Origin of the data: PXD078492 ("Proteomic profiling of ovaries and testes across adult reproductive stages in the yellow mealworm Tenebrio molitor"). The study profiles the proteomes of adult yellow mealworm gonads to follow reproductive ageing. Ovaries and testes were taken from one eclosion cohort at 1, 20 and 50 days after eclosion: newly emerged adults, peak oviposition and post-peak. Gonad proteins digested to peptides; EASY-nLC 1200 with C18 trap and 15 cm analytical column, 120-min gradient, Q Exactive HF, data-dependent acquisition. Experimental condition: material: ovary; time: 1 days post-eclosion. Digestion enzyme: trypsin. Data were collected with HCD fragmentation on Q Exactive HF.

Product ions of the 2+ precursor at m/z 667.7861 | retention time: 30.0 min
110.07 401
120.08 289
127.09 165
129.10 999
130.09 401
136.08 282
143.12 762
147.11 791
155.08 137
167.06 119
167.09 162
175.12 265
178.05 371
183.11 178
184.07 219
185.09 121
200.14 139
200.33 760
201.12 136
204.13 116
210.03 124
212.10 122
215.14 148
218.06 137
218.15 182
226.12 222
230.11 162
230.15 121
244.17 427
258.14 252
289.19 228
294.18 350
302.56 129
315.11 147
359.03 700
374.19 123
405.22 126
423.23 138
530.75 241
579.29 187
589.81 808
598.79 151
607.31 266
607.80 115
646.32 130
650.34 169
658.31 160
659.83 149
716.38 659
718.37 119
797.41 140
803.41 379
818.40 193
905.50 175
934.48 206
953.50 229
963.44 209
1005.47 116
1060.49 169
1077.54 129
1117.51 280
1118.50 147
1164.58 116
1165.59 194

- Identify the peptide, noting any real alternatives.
  #1 GC(cam)GPC(cam)SPC(cam)GIAAK: 0.99

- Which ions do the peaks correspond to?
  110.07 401 ?
120.08 289 ?
127.09 165 ?
129.10 999 y_1-H2O
130.09 401 y_1-NH3
136.08 282 ?
143.12 762 ?
147.11 791 y_1
155.08 137 ?
167.06 119 ?
167.09 162 ?
175.12 265 ?
178.05 371 ?
183.11 178 ?
184.07 219 ?
185.09 121 ?
200.14 139 y_2-H2O
200.33 760 ?
201.12 136 y_2-NH3
204.13 116 ?
210.03 124 ?
212.10 122 ?
215.14 148 ?
218.06 137 b_2
218.15 182 y_2
226.12 222 ?
230.11 162 ?
230.15 121 ?
244.17 427 ?
258.14 252 ?
289.19 228 y_3
294.18 350 ?
302.56 129 ?
315.11 147 int(C(cam)GP)
359.03 700 ?
374.19 123 ?
405.22 126 ?
423.23 138 ?
530.75 241 y_10++
579.29 187 ?
589.81 808 ?
598.79 151 ?
607.31 266 ?
607.80 115 ?
646.32 130 ?
650.34 169 ?
658.31 160 ?
659.83 149 ?
716.38 659 y_7
718.37 119 ?
797.41 140 ?
803.41 379 y_8
818.40 193 ?
905.50 175 ?
934.48 206 ?
953.50 229 ?
963.44 209 y_9
1005.47 116 ?
1060.49 169 y_10
1077.54 129 ?
1117.51 280 y_11
1118.50 147 ?
1164.58 116 ?
1165.59 194 ?

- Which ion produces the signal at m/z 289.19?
  m/z 289.19 is labelled y_3, which refers to the last 3 residues (AAK), charge 1+.